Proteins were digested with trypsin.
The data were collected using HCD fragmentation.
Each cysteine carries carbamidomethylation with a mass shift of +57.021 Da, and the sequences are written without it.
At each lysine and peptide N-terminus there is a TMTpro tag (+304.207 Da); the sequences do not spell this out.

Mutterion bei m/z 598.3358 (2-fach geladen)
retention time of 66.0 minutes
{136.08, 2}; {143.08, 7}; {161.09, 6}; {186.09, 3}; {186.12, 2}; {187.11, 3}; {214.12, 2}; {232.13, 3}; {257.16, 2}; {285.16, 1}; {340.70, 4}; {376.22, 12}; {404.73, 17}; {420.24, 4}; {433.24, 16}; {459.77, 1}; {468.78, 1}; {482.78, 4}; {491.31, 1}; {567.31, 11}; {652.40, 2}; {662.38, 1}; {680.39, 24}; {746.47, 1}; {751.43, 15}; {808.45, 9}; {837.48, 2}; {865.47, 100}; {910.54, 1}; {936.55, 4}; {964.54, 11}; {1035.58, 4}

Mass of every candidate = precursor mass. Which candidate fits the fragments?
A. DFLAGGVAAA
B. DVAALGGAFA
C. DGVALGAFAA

Answer: A

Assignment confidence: 0.99
Fragment ions: 143.08 = y2-H2O, 161.09 = y2, 186.09 = internal-AGG, 214.12 = y3-H2O, 232.13 = y3, 285.16 = internal-AGGV, 420.24 = b1, 567.31 = b2, 652.40 = a3, 662.38 = b3-H2O, 680.39 = b3, 751.43 = b4, 808.45 = b5, 837.48 = a6, 865.47 = b6, 936.55 = a7, 964.54 = b7, 1035.58 = b8